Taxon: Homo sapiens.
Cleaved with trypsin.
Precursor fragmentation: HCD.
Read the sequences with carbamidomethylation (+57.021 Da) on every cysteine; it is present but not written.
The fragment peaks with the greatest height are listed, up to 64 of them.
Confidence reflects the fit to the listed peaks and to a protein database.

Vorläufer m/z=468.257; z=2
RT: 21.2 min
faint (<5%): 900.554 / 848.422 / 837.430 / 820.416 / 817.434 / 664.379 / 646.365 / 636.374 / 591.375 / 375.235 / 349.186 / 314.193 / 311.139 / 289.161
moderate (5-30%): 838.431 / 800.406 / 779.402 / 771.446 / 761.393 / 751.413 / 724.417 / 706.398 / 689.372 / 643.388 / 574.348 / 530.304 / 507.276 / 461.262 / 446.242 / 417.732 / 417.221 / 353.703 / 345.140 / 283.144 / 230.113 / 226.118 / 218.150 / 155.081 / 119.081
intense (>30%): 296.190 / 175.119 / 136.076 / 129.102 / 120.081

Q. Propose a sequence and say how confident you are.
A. TQDLFRR
Confidence: probable, 90%

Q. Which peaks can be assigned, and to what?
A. 120.081 [imm(F)], 175.119 [y1], 296.190 [y4++], 689.372 [y5-NH3], 230.113 [b2], 461.262 [y3-NH3], 417.732 [y6++], 345.140 [b3], 706.398 [y5], 761.393 [b6], 574.348 [y4-NH3], 353.703 [y5++], 817.434 [y6-NH3], 591.375 [y4], 314.193 [y2-NH3]

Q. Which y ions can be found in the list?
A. y1, y4, y5 and y6.